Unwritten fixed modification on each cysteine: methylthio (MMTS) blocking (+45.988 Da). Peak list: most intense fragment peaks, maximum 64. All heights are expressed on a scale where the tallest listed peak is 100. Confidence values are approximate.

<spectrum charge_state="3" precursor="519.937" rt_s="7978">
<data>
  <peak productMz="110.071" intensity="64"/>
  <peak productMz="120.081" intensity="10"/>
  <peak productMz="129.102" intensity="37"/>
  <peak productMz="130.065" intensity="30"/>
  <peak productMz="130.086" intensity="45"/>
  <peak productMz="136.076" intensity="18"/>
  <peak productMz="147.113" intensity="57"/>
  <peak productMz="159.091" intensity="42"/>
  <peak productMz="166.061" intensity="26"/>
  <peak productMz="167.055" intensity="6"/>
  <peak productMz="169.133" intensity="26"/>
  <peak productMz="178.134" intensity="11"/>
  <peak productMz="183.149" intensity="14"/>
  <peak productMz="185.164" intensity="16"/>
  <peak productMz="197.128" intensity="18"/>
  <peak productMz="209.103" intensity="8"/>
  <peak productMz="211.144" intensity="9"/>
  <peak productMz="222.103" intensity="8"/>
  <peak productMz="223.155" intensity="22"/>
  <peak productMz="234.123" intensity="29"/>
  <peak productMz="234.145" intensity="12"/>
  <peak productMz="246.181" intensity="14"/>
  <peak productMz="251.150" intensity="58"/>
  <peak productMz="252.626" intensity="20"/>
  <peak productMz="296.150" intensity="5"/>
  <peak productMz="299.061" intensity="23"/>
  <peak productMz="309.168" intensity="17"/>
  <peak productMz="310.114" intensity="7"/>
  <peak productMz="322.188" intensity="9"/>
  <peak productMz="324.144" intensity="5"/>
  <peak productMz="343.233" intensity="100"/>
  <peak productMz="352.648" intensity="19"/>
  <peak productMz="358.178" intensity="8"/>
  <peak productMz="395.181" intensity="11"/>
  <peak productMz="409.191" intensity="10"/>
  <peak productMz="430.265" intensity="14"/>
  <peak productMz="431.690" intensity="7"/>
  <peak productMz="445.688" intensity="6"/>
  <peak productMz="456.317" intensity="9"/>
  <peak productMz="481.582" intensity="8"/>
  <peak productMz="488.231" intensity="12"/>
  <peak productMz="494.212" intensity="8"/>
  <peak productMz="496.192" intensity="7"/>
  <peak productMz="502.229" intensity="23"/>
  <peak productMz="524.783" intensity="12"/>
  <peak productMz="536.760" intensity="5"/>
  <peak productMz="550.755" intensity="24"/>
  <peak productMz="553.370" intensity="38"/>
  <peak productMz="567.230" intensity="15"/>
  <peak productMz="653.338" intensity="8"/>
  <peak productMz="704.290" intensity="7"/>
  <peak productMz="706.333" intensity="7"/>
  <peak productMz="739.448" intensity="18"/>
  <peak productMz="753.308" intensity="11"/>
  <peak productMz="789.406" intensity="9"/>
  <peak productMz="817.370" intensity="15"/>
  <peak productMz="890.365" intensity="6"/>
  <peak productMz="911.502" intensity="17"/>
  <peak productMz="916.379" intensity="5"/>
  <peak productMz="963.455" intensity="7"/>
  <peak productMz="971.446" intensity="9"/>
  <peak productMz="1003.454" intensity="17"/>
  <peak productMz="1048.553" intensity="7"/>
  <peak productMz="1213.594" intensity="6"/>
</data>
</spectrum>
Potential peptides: {"LHAWHGDWPLPTK": "99%"}
Mods: none | Elemental formula: C75H104N20O17 | Monoisotopic mass: 1556.7888 Da | Source protein: Alcohol dehydrogenase 2 (ADH2, P00331) | Location: 48-60 | Taxon: Saccharomyces cerevisiae | Neutral mass: 1556.789 Da
Matched peaks: 110.071 = immonium H, 251.150 = b2, 147.113 = y1, 130.086 = y1-NH3, 159.091 = immonium W, 129.102 = y1-H2O, 550.755 = b9^2, 502.229 = b8^2, 223.155 = a2, 1003.454 = b8, 817.370 = b7, 395.181 = HAW internal, 409.191 = b7^2, 322.188 = b3, 310.114 = HGD internal, 496.192 = WHGD internal, 1213.594 = b10

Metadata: Sample source (organism): Saccharomyces cerevisiae. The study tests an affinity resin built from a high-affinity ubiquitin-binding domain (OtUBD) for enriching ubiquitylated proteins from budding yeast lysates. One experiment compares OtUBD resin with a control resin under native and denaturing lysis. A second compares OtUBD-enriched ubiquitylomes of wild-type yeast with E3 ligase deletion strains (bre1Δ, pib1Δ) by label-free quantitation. Sample details: material: whole cell lysate, affinity pulldown eluate; medium: YPD; time: mid-exponential phase. The protease here was trypsin. The mass spectrometer was Q Exactive.